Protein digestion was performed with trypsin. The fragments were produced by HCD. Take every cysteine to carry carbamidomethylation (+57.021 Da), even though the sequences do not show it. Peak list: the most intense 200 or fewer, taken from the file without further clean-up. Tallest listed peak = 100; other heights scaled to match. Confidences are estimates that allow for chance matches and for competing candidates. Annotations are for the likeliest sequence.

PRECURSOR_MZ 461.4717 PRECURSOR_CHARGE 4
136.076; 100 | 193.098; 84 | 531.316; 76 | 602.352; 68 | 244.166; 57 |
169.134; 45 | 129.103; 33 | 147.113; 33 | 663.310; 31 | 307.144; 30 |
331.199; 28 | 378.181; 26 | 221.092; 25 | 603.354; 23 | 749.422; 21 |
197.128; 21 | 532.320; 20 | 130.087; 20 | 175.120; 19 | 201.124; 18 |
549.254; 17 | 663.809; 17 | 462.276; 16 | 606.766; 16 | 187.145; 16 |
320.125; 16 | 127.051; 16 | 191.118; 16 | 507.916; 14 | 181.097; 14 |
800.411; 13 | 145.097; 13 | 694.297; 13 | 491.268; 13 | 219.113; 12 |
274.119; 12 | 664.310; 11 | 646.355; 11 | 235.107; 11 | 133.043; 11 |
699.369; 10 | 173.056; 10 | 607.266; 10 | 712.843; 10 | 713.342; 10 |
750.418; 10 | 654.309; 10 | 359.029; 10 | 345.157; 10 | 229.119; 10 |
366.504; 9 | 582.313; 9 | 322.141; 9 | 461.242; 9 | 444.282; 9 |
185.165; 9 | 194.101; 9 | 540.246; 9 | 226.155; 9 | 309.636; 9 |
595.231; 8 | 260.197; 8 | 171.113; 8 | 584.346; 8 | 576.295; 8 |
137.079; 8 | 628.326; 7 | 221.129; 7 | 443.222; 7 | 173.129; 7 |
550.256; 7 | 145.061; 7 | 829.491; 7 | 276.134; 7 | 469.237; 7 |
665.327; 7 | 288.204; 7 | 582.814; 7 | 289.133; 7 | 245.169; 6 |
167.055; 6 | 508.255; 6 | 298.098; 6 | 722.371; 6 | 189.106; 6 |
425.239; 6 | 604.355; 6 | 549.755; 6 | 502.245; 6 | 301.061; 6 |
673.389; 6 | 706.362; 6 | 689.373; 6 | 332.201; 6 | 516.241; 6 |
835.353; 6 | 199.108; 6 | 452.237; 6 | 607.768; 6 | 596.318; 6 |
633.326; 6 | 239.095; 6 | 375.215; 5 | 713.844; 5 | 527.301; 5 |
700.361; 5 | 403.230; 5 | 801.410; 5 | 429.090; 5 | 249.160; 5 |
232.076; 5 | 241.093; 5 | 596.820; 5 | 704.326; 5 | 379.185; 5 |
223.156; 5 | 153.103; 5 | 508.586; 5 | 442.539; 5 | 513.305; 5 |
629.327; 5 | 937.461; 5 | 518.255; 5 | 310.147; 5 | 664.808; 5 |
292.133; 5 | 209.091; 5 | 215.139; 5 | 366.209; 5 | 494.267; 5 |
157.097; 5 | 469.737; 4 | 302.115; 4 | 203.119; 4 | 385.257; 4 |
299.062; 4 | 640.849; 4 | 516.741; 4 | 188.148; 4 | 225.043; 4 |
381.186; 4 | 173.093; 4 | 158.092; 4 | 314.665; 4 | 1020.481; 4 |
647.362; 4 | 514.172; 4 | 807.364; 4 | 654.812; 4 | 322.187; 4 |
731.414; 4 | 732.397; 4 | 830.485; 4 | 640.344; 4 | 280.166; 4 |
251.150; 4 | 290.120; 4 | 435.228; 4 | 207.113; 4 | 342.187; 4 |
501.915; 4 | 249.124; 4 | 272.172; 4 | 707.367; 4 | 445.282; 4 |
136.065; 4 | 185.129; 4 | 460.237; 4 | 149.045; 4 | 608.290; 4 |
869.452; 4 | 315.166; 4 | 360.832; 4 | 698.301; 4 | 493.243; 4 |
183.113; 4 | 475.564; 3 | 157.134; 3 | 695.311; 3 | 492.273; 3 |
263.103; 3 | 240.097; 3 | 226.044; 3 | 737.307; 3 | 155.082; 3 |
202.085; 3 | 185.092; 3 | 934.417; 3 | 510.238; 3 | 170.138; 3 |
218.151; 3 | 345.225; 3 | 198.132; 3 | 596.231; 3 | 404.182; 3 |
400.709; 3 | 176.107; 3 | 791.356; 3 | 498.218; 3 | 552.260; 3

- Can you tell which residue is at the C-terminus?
  Lysine (K).

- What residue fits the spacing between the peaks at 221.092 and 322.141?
  The distance between the peaks is 101.049, which fits the residue mass of threonine (T), 101.048.

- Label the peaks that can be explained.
  129.103  y1-H2O
130.087  y1-NH3
133.043  imm C(cam)
136.076  imm Y
137.079  imm Y isotope
147.113  y1
193.098  a2
194.101  a2 isotope
221.092  b2
289.133  y2-H2O
290.120  y2-NH3
307.144  y2
314.665  y5++
322.141  b3
322.187  int. AHI
345.157  int. IAC
366.504  y9+++
378.181  y3
379.185  y3 isotope
381.186  y13++++
400.709  y7++
425.239  int. PVLD
442.539  y11+++
461.242  int. YTPV
469.237  y8++
469.737  y8++ isotope
475.564  y12+++
491.268  y4
492.273  y4 isotope
507.916  y13+++
514.172  int. DCHT
518.255  b5
540.246  y9-H2O++
549.254  y9++
549.755  y9++ isotope
550.256  y9++ 2nd isotope
606.766  y10++
607.266  y10++ isotope
607.768  y10++ 2nd isotope
628.326  y5
629.327  y5 isotope
654.309  y11-H2O++
654.812  y11-H2O++ isotope
663.310  y11++
663.809  y11++ isotope
664.310  y11++ 2nd isotope
664.808  y11++ 3rd isotope
699.369  y6
704.326  y12-NH3++
712.843  y12++
713.342  y12++ isotope
713.844  y12++ 2nd isotope
800.411  y7
801.410  y7 isotope
937.461  y8

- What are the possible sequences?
  GYTPVLDCHTAHIACK 99%